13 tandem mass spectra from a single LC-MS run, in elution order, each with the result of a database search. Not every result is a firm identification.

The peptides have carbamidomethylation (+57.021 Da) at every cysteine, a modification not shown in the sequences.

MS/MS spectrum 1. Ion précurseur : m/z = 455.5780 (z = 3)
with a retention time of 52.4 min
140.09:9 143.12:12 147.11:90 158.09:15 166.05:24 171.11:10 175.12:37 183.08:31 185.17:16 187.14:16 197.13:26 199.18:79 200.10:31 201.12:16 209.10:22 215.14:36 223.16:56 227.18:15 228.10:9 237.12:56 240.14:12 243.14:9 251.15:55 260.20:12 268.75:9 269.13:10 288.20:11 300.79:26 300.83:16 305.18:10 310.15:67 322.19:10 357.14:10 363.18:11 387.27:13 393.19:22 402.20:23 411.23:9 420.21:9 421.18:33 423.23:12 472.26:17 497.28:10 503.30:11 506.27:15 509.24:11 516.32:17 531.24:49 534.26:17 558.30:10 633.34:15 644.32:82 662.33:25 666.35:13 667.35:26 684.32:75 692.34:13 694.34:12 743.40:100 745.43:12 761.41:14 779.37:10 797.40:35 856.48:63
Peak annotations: none made
Best candidate: unknown
Neutral mass: 1363.712 Da

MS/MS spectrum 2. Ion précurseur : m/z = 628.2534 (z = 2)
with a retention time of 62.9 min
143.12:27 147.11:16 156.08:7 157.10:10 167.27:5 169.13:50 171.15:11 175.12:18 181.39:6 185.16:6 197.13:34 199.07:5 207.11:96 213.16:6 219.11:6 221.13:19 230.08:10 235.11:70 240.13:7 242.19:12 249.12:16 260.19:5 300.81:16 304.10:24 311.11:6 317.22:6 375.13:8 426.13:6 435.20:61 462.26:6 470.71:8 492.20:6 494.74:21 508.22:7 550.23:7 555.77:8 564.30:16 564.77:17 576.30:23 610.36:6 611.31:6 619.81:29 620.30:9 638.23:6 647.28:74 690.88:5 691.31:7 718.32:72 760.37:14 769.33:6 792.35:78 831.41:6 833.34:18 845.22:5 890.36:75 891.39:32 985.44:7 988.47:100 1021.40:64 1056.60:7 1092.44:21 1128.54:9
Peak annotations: y(1) = 175.12, y(3) = 435.20, y(4) = 550.23, y(5) = 647.28, y(6) = 718.32, y(7) = 833.34, y(8) = 890.36, y(9) = 1021.40, y(10) = 1092.44, b(2) = 235.11, a(2) = 207.11, internal-MGD = 304.10, internal-AMGD = 375.13
Best candidate: YAMGDAPDYD[-18.0106]R
Reliability: 0.85
PTMs: dehydration on D10 | Error: -4.2 ppm | Neutral mass: 1254.492 Da

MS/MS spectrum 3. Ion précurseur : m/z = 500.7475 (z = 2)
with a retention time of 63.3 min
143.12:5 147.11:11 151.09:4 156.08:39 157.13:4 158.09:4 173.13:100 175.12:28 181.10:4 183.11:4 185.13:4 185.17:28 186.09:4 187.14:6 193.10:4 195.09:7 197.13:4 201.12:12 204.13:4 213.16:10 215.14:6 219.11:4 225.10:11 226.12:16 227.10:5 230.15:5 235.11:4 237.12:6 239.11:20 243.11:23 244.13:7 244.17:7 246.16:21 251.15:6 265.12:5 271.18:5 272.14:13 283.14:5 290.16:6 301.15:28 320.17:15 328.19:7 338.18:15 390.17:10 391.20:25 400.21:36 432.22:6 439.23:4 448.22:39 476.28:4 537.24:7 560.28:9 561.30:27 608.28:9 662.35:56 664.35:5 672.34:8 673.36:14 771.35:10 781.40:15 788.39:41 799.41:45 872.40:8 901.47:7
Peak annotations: y(1) = 156.08, y(2) = 243.11, y(3) = 390.17, y(4) = 537.24, y(5) = 608.28, y(6) = 771.35, y(7) = 872.40, b(2) = 230.15, y(2)-H2O = 225.10
Best candidate: KTYAFFSH
Reliability: 0.90
PTMs: none | Error: -1.0 ppm | Protein: Alpha-aminoadipic semialdehyde synthase, mitochondrial (Aass, A2VCW9) | Species: Rattus norvegicus | Neutral mass: 999.480 Da

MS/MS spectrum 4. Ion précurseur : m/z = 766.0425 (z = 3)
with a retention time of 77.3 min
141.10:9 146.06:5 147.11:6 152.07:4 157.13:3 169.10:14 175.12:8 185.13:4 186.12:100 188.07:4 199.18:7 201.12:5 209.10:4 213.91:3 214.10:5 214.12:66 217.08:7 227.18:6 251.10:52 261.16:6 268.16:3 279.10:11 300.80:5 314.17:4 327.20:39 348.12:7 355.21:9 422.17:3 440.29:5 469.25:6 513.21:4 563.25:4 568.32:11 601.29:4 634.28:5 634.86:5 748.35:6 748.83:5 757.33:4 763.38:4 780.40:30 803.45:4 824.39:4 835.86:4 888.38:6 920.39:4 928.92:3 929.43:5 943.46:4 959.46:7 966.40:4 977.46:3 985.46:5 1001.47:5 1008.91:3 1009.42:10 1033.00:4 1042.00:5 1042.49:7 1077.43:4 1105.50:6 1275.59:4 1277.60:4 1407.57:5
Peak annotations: none made
Best candidate: not identified
Neutral mass: 2295.106 Da

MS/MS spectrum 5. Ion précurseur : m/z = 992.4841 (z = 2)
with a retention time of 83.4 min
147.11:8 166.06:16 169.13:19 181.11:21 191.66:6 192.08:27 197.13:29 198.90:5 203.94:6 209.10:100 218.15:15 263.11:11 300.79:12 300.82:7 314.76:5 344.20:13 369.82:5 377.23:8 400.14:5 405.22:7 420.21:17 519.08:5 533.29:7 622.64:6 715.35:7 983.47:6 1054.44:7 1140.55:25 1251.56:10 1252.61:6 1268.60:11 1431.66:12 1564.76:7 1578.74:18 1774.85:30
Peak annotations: y(1) = 147.11, y(2) = 218.15, y(4) = 420.21, y(5) = 533.29, y(11) = 1140.55, y(12) = 1268.60, y(13) = 1431.66, y(14) = 1578.74, y(16) = 1774.85, b(2) = 209.10, b(4) = 405.22, b(6) = 715.35, b(11) = 1251.56, a(2) = 181.11, parent-NH3++ = 983.47, internal-PV-CO = 169.13, internal-PV = 197.13, internal-PVF = 344.20
Best candidate: AHPVFYQGTYSQALSDAK isolated at M+1
Reliability: 0.99
PTMs: none | Neutral mass: 1982.954 Da (M+1 peak)

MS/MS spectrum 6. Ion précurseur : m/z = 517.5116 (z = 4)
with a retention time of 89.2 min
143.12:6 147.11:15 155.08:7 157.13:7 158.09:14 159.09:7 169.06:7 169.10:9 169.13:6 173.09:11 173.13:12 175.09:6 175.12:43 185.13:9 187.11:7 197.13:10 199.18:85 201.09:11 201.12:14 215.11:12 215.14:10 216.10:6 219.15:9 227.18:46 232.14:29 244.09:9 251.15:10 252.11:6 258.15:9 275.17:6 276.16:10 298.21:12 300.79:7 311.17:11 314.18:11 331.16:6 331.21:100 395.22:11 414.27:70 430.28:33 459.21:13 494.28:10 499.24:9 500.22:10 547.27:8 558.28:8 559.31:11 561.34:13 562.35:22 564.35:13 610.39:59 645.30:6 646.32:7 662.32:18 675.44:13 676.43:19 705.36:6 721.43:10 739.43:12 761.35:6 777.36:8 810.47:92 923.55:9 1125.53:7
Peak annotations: y(1) = 175.12, y(2) = 232.14, y(3) = 331.21, y(4) = 430.28, b(3) = 331.16, b(5) = 646.32, b(6) = 761.35, b(9) = 1125.53, y(1)-NH3 = 158.09, y(2)-NH3 = 215.11, imm(W) = 159.09
Best candidate: SDKW[+15.9949]IDIHNPATNEVVGR
Reliability: 0.70
Neutral mass: 2066.017 Da

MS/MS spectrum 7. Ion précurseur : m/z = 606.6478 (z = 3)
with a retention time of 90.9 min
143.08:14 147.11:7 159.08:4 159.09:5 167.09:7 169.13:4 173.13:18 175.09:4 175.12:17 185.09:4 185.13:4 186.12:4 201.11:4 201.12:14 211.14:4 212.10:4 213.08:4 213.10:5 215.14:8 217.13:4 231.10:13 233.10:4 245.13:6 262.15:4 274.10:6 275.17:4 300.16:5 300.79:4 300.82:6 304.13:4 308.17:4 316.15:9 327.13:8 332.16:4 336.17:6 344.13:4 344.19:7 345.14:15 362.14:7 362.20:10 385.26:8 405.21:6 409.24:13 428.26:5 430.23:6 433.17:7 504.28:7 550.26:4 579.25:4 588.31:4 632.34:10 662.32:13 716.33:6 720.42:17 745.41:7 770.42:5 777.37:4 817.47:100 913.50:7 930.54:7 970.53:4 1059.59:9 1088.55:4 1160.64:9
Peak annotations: y(1) = 175.12, y(3) = 385.26, y(6) = 720.42, y(7) = 817.47, y(7)++ = 409.24, y(8) = 930.54, y(9) = 1059.59, y(10) = 1160.64, b(2) = 143.08, b(4) = 327.13, b(3)-H2O = 212.10, internal-PTH = 336.17
Best candidate: AASD[-18.0106]IAM[+15.9949]TELPPTHPIR
Reliability: 0.45
Alternatives: AASDIAM[+15.9949]T[-18.0106]ELPPTHPIR, 0.20; AAS[-18.0106]DIAM[+15.9949]TELPPTHPIR, 0.15
Neutral mass: 1816.922 Da

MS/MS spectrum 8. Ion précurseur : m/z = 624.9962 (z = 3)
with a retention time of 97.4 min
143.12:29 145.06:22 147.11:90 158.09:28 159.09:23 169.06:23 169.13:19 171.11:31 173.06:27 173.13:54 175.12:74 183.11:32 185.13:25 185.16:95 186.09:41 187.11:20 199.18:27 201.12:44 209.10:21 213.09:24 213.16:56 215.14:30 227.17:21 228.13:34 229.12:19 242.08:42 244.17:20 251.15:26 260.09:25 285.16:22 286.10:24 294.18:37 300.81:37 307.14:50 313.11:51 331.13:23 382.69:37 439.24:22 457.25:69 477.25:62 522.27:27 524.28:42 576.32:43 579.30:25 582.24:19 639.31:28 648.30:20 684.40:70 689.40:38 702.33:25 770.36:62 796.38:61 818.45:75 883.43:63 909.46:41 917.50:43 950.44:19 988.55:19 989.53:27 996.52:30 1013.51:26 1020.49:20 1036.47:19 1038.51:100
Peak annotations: y(1) = 175.12, y(4) = 524.28, y(5) = 639.31, y(6) = 770.36, y(7) = 883.43, y(8) = 996.52, b(2) = 171.11, b(5) = 579.30, b(7)++ = 382.69, b(8)++ = 439.24, y(1)-NH3 = 158.09, a(2) = 143.12
Best candidate: AVRN[+0.9840]HQGLLLMDTTFR
Reliability: 0.90
PTMs: deamidation on N4 | Error: -0.4 ppm | Protein: Pyruvate carboxylase, mitochondrial (Pc, P52873) | Species: Rattus norvegicus | Neutral mass: 1871.967 Da

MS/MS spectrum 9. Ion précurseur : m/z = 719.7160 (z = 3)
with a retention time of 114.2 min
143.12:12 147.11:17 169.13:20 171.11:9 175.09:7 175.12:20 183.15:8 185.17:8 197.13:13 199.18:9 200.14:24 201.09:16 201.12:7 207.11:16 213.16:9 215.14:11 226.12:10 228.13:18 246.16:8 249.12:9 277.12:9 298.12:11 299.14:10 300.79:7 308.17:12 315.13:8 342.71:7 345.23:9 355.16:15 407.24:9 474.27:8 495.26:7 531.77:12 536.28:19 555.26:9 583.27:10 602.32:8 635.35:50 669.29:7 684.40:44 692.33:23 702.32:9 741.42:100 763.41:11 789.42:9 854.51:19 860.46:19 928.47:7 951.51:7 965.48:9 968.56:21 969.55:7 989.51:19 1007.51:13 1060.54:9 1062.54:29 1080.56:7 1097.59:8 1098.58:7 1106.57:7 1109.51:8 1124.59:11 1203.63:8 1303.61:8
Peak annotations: y(1) = 175.12, y(2) = 246.16, y(3) = 345.23, y(4) = 474.27, y(6) = 684.40, y(6)++ = 342.71, y(7) = 741.42, y(8) = 854.51, y(9) = 968.56, y(10) = 1097.59, b(2) = 171.11, b(3) = 308.17, b(4) = 407.24, b(5) = 536.28, b(6) = 635.35, b(8) = 789.42, b(9) = 860.46, b(10) = 989.51, b(10)++ = 495.26, b(11) = 1060.54, y(10)-NH3 = 1080.56, a(2) = 143.12, internal-VP-CO = 169.13, internal-VP = 197.13, internal-NL-CO = 200.14, internal-AE = 201.09, internal-PGA = 226.12, internal-NL = 228.13, internal-AEN = 315.13, internal-PGAE = 355.16
Best candidate: GIHVEVPGAEAENLGPLQ[+0.9840]VAR
Reliability: 0.99
PTMs: deamidation on Q18 | Error: +1.7 ppm | Protein: Electron transfer flavoprotein subunit beta (Etfb, Q68FU3) | Species: Rattus norvegicus | Neutral mass: 2156.126 Da

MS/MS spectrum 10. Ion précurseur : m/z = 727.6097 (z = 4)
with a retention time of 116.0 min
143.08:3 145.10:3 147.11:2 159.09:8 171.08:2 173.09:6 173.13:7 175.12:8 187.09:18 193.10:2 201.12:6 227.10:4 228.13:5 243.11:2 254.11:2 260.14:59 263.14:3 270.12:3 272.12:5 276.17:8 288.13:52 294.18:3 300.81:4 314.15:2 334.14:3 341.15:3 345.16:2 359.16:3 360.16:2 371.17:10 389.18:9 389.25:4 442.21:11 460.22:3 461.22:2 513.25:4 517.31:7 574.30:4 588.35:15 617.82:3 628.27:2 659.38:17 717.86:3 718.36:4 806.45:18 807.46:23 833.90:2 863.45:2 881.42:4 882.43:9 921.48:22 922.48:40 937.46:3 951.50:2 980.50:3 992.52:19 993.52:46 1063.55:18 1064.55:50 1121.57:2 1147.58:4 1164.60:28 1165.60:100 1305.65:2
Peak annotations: y(1) = 175.12, y(7) = 937.46, y(9) = 1164.60, y(13)++ = 833.90, y(14)++ = 882.43, b(9) = 881.42, b(10) = 980.50, y(9)-NH3 = 1147.58, y(9)-NH3++ = 574.30, y(9) M+1 = 1165.60
Best candidate: GHTVLAGMNVYPPEFENIKEEYNVR isolated at M+1
Reliability: 0.55
Neutral mass: 2906.410 Da (M+1 peak)

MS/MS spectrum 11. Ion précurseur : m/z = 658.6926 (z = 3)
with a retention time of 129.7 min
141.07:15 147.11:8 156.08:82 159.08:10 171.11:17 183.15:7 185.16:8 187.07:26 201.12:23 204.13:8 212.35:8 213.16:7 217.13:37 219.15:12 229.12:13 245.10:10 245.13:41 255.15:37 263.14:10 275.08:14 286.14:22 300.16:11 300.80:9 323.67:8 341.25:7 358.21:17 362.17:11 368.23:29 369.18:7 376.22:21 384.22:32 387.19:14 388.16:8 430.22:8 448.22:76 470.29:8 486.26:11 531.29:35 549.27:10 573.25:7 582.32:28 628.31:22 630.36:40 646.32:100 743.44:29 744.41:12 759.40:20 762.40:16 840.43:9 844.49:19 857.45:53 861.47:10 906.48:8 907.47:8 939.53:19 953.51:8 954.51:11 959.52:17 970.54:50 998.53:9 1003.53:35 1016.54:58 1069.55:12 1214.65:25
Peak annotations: y(1) = 147.11, y(2) = 204.13, y(4) = 448.22, y(5) = 549.27, y(6) = 646.32, y(6)++ = 323.67, y(7) = 759.40, y(8) = 906.48, y(9) = 1003.53, b(3) = 341.25, b(4) = 470.29, b(7) = 857.45, b(8) = 970.54, b(10) = 1214.65, y(4)-CH4SO = 384.22, y(6)-CH4SO = 582.32, y(6)-H2O = 628.31, y(9)-CH4SO = 939.53, b(7)-NH3 = 840.43, b(8)-NH3 = 953.51, internal-LPF = 358.21, internal-LCN = 388.16, b(8)-NH3 M+1 = 954.51
Best candidate: KLVELCNLPFLPTPM[+15.9949]GK isolated at M+1
Reliability: 0.95
Alternatives: KLVELCNLPFLPTP[+15.9949]MGK isolated at M+1, 0.05
PTMs: oxidation on M15 | Protein: 2-hydroxyacyl-CoA lyase 1 (Hacl1, Q8CHM7) | Species: Rattus norvegicus | Neutral mass: 1973.056 Da (M+1 peak)

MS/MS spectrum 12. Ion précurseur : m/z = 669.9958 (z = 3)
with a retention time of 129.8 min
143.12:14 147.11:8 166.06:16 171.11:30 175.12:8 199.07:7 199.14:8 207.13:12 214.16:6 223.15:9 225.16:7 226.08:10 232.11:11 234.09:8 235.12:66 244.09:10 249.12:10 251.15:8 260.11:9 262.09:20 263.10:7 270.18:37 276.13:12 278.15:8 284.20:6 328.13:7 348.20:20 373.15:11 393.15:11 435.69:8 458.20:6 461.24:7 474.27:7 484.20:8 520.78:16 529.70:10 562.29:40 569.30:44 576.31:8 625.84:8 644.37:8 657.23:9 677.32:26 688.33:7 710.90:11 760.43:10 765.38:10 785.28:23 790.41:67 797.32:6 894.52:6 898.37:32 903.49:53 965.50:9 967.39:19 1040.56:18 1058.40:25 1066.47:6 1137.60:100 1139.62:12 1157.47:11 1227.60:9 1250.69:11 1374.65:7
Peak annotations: y(1) = 147.11, y(2) = 278.15, y(6) = 765.38, y(8) = 965.50, y(10) = 1227.60, y(11) = 1374.65, b(2) = 244.09, y(4)-NH3++ = 260.11, b(2)-H2O = 226.08, b(3)-H2O = 373.15
Best candidate: ENFQIFDFSLTKEEMK isolated at M+2
Reliability: 0.75
Neutral mass: 2006.966 Da (M+2 peak)

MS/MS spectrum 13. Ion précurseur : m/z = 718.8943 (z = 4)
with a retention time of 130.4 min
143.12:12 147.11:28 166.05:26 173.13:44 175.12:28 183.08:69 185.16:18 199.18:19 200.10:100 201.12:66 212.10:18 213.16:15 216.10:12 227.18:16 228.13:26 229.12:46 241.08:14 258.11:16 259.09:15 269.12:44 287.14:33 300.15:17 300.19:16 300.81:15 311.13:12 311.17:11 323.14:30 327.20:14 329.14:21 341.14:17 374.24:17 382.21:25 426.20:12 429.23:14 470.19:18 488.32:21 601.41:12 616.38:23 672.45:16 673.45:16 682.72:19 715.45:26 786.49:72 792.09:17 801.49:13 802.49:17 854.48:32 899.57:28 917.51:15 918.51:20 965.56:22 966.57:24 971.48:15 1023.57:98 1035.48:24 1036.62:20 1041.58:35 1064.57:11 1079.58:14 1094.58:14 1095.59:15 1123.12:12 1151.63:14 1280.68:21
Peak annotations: y(1) = 175.12, y(4) = 488.32, y(5) = 616.38, y(6) = 715.45, y(7) = 786.49, y(8) = 899.57, y(9) = 1036.62, y(11) = 1280.68, y(18)++ = 1023.57, y(18)+++ = 682.72, y(20)++ = 1123.12, y(21)+++ = 792.09, b(2) = 200.10, b(3) = 287.14, b(2)-NH3 = 183.08, b(3)-H2O = 269.12, b(4)-H2O = 382.21, internal-SL-CO = 173.13, internal-LV-CO = 185.16, internal-LI-CO = 199.18, internal-SL = 201.12, internal-PN = 212.10, internal-LV = 213.16, internal-QS = 216.10, internal-LI = 227.18, internal-VQ = 228.13, internal-VE = 229.12, internal-VEA = 300.15, internal-SLV = 300.19, internal-EAQ-H2O = 311.13, internal-PNV = 311.17, internal-EAQ = 329.14, internal-EAQP = 426.20, internal-SLVE = 429.23
Best candidate: AQSLVEAQPNVDKLVEDHLAVQSLIR
Reliability: 0.99
PTMs: none | Error: +0.9 ppm | Protein: 2-oxoglutarate dehydrogenase complex component E1 (Ogdh, Q5XI78) | Species: Rattus norvegicus | Neutral mass: 2871.548 Da

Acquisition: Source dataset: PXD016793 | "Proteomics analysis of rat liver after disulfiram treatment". The sample material stems from Rattus norvegicus. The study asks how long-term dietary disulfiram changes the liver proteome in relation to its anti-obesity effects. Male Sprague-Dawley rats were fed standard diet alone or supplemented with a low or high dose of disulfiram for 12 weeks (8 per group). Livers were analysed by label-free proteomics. Conditions of this sample: strain: Sprague-Dawley; material: liver; treatment: disulfiram; dose: 100 mg/kg body weight; medium: standard diet; time: 12 weeks. Digestion protease: trypsin. Run on Q Exactive, fragmented with HCD.